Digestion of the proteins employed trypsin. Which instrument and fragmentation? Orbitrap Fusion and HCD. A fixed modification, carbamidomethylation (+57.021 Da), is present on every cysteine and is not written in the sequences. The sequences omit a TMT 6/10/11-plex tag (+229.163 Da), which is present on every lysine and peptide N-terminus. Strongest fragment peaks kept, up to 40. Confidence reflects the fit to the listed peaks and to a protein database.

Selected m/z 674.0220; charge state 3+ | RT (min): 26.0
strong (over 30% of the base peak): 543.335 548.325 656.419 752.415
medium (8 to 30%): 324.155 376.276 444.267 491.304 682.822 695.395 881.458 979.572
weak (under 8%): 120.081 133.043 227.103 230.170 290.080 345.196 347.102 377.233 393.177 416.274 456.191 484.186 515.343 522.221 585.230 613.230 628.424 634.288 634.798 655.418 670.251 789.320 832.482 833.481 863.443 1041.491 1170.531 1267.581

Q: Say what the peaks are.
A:
y(1) +K	376.276
y(2) +D	491.304
y(3) +G	548.325
y(4) +F	695.395
y(5) +G	752.415
y(6) +E	881.458
y(7) +C	1041.491
y(8) +E	1170.531
y(9) +P	1267.581
y(10) 2+ +P	682.822
b(1) +D	345.196
b(2) +V	444.267
b(3) +V	543.335
b(4) +L	656.419
b(7) +PPE	979.572
y(6)-H2O	863.443
a(2)	416.274
a(3)	515.343
a(4)	628.424
int PE	227.103
int EC	290.080
int PPE	324.155
int CEG	347.102
int PPEC	484.186
int PPECE	613.230
int PPECEG	670.251
immonium F	120.081
immonium C(cam)	133.043
intact tag	230.170

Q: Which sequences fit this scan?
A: DVVLPPECEGFGDK
Certainty: high, 99%

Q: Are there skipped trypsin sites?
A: Missed sites: 0.

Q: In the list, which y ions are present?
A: y1, y2, y3, y4, y5, y6, y7, y8, y9 and y10.

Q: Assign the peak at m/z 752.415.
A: m/z 752.415, ion y(5), the last 5 residues (GFGDK), charge 1+.